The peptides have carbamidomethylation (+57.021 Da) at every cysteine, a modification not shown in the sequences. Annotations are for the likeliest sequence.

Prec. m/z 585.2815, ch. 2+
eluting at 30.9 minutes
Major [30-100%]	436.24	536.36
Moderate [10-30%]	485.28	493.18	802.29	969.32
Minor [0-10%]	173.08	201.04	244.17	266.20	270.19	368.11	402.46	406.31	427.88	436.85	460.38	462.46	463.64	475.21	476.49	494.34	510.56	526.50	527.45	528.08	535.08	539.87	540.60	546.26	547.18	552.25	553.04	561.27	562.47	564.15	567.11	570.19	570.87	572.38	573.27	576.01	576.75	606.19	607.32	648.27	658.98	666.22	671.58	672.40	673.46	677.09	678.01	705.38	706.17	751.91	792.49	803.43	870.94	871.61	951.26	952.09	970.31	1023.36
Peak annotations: y(5) = 493.18, y(6) = 606.19, y(8) = 802.29, y(9) = 969.32, y(9)²⁺ = 485.28, b(2) = 201.04, b(3) = 368.11, b(5) = 564.15, y(2)-H2O = 244.17, y(5)-H2O = 475.21, y(9)-H2O = 951.26, y(9)-H3PO4²⁺ = 436.24, b(3)-H3PO4 = 270.19, b(5)-H2O = 546.26, b(7)-H3PO4 = 666.22, a(2) = 173.08, prec-H3PO4²⁺ = 536.36, prec-H2O²⁺ = 576.01, y(5) M+1 = 494.34, y(6) M+1 = 607.32, y(8) M+1 = 803.43, y(9)-H2O M+1 = 952.09, y(9) M+1 = 970.31
Putative IDs:
1. TVS[Phospho]PVLSGSSR [confident]
Elemental formula: C45H81N14O20P | Calculated monoisotopic mass: 1168.5489 Da | Precursor error: -0.4 ppm | Share of listed intensity explained: 74% | Bonds covered: 4 of 10 | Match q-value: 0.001 | Source protein: Tyrosine-protein phosphatase non-receptor type 20 (Ptpn20, O55082) | Residues: 107-117 | Order not shown by the fragments: T1-V2, P4-V5, S7-R11

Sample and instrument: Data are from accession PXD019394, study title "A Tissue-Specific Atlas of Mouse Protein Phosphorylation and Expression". The sample under study is from Mus musculus. Sample details: run type: fraction series; material: testis; extract: phosphopeptides, SCX-IMAC enrichment; fraction: 4. Peptides were produced with trypsin as the protease. Instrument: LTQ Orbitrap (fragmentation by CID). Low-resolution MS/MS; allow 0.5 m/z on fragment masses.